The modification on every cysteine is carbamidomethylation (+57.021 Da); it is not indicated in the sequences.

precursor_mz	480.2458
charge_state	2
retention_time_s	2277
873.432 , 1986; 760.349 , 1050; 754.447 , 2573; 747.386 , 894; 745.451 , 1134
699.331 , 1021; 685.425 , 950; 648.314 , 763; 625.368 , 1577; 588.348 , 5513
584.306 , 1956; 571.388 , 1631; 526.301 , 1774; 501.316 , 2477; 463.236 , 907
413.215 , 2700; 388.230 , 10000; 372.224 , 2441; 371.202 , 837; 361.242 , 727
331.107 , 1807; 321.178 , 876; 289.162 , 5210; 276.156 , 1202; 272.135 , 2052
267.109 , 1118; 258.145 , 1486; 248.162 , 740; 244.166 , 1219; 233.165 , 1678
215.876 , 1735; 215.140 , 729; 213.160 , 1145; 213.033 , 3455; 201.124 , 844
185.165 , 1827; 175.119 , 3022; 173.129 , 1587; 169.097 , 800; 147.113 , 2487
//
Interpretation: LFDPDPQK, 90%
Chemical formula: C44H66N10O14; Monoisotopic mass: 958.4760 Da; Explained intensity: 14%; Bond coverage: 4 of 7; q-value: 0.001; Protein's organism: Bos taurus; Neutral mass: 958.477 Da; Stretches of unproven order: L1-F2, P4-D5, P6-Q7
Explained peaks: y_1 at 147.11, a_2 at 233.17, y_2-17 at 258.15, y_3 at 372.22, y_5 at 584.31, y_6 at 699.33

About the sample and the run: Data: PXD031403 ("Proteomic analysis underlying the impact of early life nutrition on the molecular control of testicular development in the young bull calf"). The origin of the sample is Bos taurus. Sample details: material: testes parenchyma. Protease for the digest: trypsin. The peptide ions were fragmented by HCD; the mass spectrometer was Q Exactive.